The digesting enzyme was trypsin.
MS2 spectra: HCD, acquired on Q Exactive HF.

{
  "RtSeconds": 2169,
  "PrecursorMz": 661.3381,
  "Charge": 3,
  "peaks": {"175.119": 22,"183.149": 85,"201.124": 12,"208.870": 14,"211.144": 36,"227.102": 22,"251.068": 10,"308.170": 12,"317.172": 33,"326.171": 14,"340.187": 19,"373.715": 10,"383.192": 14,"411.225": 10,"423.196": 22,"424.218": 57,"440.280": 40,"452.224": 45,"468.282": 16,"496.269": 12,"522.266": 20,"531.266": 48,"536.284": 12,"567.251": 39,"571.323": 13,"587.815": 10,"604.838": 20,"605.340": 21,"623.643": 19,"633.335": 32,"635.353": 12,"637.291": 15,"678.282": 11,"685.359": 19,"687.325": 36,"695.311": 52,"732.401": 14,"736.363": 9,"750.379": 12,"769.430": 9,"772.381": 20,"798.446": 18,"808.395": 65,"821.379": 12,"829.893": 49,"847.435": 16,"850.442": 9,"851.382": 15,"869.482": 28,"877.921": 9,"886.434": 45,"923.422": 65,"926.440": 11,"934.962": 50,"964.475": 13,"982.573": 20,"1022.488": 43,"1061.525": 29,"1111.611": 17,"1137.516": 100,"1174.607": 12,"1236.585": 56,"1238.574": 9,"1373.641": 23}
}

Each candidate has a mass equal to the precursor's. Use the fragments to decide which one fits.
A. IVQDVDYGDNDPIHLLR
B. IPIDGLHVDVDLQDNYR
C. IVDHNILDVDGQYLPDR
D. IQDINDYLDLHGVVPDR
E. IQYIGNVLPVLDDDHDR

It is B, IPIDGLHVDVDLQDNYR.

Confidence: 0.99
What each peak is:
mz,ion
175.119,y1
183.149,a2
211.144,b2
308.170,int(GLH)
326.171,int(PID)
373.715,b7²⁺
383.192,int(PIDG)
423.196,int(DGLH)
452.224,y3
567.251,y4
623.643,y16³⁺
633.335,int(PIDGLH)
678.282,y5-NH3
687.325,y11²⁺
695.311,y5
772.381,y13²⁺
808.395,y6
821.379,y14-NH3²⁺
829.893,y14²⁺
877.921,y15-NH3²⁺
886.434,y15²⁺
923.422,y7
926.440,y16-NH3²⁺
934.962,y16²⁺
1022.488,y8
1137.516,y9
1174.607,b11
1236.585,y10
1373.641,y11